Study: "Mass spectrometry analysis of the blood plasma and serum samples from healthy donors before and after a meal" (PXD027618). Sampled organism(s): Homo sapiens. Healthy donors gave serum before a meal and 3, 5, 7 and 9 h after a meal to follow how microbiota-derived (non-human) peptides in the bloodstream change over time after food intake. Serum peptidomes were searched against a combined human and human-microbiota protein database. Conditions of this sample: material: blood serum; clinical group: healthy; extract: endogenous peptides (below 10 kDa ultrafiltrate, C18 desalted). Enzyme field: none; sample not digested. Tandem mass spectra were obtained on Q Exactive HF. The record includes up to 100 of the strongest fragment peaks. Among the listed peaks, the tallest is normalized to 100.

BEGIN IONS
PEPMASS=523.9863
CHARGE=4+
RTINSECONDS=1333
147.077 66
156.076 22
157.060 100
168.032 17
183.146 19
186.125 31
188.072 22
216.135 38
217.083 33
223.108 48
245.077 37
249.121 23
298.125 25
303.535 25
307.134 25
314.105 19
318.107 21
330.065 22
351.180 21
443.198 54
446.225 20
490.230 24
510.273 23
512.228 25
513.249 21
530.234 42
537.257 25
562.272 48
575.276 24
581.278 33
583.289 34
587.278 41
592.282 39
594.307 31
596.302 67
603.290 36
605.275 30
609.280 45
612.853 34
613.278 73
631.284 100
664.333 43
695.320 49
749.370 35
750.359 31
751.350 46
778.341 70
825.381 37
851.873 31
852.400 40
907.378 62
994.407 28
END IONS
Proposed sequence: NRGDSTFESKSYKMADEAG, 0.99
Elemental formula: C86H133N25O34S
Cleavages seen: 9 of 18
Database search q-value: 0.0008
From protein: Fibrinogen alpha chain (FGA, P02671)
Residues: 590-608
Species: Homo sapiens
Precursor neutral mass: 2091.916 Da
Marked peaks:
ion	m/z
y2	147.077
b3-NH3^2+	156.076
b6-H2O^2+	307.134
MAD internal	318.107
b4	443.198
b5-H2O	512.228
b5	530.234
a6	603.290
b11^2+	605.275
b6-H2O	613.278
b6	631.284
a7	750.359
b7	778.341
b15^2+	851.873
b8	907.378
b9	994.407